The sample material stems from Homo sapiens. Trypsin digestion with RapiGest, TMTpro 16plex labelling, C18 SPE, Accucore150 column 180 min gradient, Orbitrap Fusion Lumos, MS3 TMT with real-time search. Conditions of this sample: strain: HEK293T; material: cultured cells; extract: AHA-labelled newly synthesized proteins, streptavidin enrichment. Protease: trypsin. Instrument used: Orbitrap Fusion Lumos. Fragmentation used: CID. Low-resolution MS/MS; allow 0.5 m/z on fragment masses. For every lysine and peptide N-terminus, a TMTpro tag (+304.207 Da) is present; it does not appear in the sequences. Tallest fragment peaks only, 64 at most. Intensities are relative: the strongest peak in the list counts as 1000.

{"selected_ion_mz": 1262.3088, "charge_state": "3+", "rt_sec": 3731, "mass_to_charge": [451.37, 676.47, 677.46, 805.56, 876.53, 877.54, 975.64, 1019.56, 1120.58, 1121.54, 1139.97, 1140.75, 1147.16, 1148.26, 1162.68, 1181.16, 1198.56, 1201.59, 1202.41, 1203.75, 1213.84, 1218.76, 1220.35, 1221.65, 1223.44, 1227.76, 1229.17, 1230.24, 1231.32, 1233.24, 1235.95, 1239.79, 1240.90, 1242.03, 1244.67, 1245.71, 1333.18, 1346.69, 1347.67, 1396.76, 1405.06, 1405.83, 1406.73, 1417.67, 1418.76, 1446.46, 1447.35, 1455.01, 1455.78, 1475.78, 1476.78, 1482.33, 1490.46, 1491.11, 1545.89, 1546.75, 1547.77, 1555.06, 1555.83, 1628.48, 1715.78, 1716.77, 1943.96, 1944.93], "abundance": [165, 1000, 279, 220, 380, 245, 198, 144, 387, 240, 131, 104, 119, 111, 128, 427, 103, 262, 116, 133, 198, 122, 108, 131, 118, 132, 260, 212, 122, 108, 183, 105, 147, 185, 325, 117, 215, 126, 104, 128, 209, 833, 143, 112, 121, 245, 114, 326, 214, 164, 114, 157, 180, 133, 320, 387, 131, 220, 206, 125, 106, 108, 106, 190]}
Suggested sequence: TAQQNGDTPEAQ[+0.9840]GLDITTYGESNLVAEPQK - 35%; alternatively TAQQNGDTPEAQGLDITTYGESN[+0.9840]LVAEPQK - 30%; alternatively TAQQNGDTPEAQGLDITTYGESNLVAEPQK via the M+1 peak - 15%
Protein's organism: Homo sapiens | Precursor neutral mass: 3783.905 Da
Annotated peaks (best match):
- y1, 451.37
- y3, 676.47
- y4, 805.56
- y5, 876.53
- y6, 975.64
- y10, 1418.76
- y11, 1475.78
- y20(2+), 1220.35
- y22(2+), 1333.18
- b7, 1019.56
- b8, 1120.58
- b10, 1346.69
- b11, 1417.67
- b12, 1546.75
- b16, 1944.93
- b24(2+), 1405.83
- b25(2+), 1455.01
- b26(2+), 1491.11
- b21-H2O(2+), 1239.79
- b24-H2O(2+), 1396.76
- b25-H2O(2+), 1446.46
- y3+i, 677.46
- y5+i, 877.54
- b8+i, 1121.54
- b10+i, 1347.67
- y11+i, 1476.78
- b12+i, 1547.77